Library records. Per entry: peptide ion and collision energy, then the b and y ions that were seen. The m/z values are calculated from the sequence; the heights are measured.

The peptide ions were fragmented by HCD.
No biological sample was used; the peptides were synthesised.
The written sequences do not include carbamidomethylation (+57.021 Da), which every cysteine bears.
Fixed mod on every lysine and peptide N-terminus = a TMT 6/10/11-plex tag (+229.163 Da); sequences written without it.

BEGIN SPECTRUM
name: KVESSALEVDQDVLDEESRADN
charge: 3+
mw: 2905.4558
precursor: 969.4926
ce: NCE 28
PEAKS
[133.061:3] [y1]
[248.088:2] [y2]
[294.218:1] [b1 2+]
[319.125:2] [y3]
[343.752:2] [b2 2+]
[408.273:11] [b3 2+]
[451.789:4] [b4 2+]
[475.226:5] [y4]
[495.305:7] [b5 2+]
[530.824:26] [b6 2+]
[562.258:14] [y5]
[587.366:43] [b7 2+]
[651.887:100] [b8 2+]
[691.301:9] [y6]
[695.808:1] [y12 2+]
[701.421:58] [b9 2+]
[758.935:73] [b10 2+]
[802.855:1] [y14 2+]
[815.539:1] [b3]
[820.343:17] [y7]
[822.964:24] [b11 2+]
[880.478:71] [b12 2+]
[930.012:42] [b13 2+]
[935.370:28] [y8]
[986.554:17] [b14 2+]
[989.603:2] [b5]
[1044.067:15] [b15 2+]
[1048.454:27] [y9]
[1060.640:4] [b6]
[1108.589:5] [b16 2+]
[1147.523:12] [y10]
[1173.110:4] [b17 2+]
[1216.626:1] [b18 2+]
[1262.550:9] [y11]
[1294.676:1] [b19 2+]
[1302.767:5] [b8]
[1390.608:5] [y12]
[1401.835:3] [b9]
[1505.635:7] [y13]
[1516.862:1] [b10]
[1604.703:2] [y14]
END SPECTRUM

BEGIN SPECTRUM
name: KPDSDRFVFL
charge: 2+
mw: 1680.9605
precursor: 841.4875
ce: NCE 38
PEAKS
[132.102:2] [y1]
[279.170:18] [y2]
[501.287:26] [b5 2+]
[579.338:41] [b6 2+]
[587.428:100] [b1]
[652.872:14] [b7 2+]
[681.408:73] [y5]
[702.406:18] [b8 2+]
[775.940:21] [b9 2+]
[796.435:4] [y6]
[799.508:60] [b3]
[883.467:82] [y7]
[998.494:2] [y8]
[1001.567:24] [b5]
[1095.547:57] [y9]
END SPECTRUM

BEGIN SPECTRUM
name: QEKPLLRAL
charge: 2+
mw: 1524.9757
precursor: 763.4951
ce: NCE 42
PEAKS
[203.139:7] [y2]
[358.229:96] [b1]
[359.240:36] [y3]
[471.295:19] [b4 2+]
[487.271:100] [b2]
[520.363:31] [y7 2+]
[527.837:86] [b5 2+]
[584.379:50] [b6 2+]
[584.884:32] [y8 2+]
[585.408:10] [y5]
[662.429:52] [b7 2+]
[682.461:94] [y6]
[697.948:5] [b8 2+]
[844.529:27] [b3]
[1039.719:46] [y7]
[1054.666:10] [b5]
[1167.750:17] [b6]
[1168.761:34] [y8]
END SPECTRUM

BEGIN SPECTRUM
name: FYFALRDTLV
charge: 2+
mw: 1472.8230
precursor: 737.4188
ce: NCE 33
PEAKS
[231.170:22] [y2]
[377.239:71] [b1]
[514.300:25] [b6 2+]
[540.302:30] [b2]
[549.303:5] [y9 2+]
[571.813:100] [b7 2+]
[603.346:8] [y5]
[622.337:43] [b8 2+]
[678.879:64] [b9 2+]
[687.370:47] [b3]
[716.430:16] [y6]
[758.407:55] [b4]
[787.467:21] [y7]
[871.492:30] [b5]
[934.536:40] [y8]
[1097.599:62] [y9]
END SPECTRUM

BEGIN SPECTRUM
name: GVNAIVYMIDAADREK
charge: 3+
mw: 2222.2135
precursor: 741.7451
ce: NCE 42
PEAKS
[287.192:29] [b1]
[331.213:49] [y3 2+]
[376.276:34] [y1]
[386.260:23] [b2]
[388.727:2] [y4 2+]
[424.245:4] [y5 2+]
[459.764:100] [y6 2+]
[500.303:45] [b3]
[505.318:23] [y2]
[517.277:4] [y7 2+]
[571.340:97] [b4]
[573.819:4] [y8 2+]
[639.340:6] [y9 2+]
[661.419:23] [y3]
[684.424:92] [b5]
[720.871:9] [y10 2+]
[770.406:9] [y11 2+]
[776.446:4] [y4]
[783.493:74] [b6]
[826.948:6] [y12 2+]
[847.484:5] [y5]
[859.958:2] [b14 2+]
[862.466:4] [y13 2+]
[918.521:37] [y6]
[924.480:3] [b15 2+]
[946.556:31] [b7]
[969.022:1] [y15 2+]
[1033.548:44] [y7]
[1077.596:10] [b8]
[1146.632:13] [y8]
[1190.681:2] [b9]
[1277.672:15] [y9]
[1305.707:9] [b10]
[1440.735:19] [y10]
[1539.804:14] [y11]
[1562.809:2] [b13]
[1652.888:3] [y12]
END SPECTRUM

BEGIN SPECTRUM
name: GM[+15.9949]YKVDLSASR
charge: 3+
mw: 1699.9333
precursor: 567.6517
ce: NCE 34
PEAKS
[175.119:31] [y1]
[287.192:5] [b1]
[333.188:2] [y3]
[420.220:3] [y4]
[477.778:7] [b4 2+]
[527.312:7] [b5 2+]
[533.304:66] [y5]
[552.832:100] [y8 2+]
[584.825:36] [b6 2+]
[634.364:10] [y9 2+]
[641.367:5] [b7 2+]
[648.331:7] [y6]
[684.883:7] [b8 2+]
[720.402:5] [b9 2+]
[747.400:3] [y7]
[763.918:7] [b10 2+]
END SPECTRUM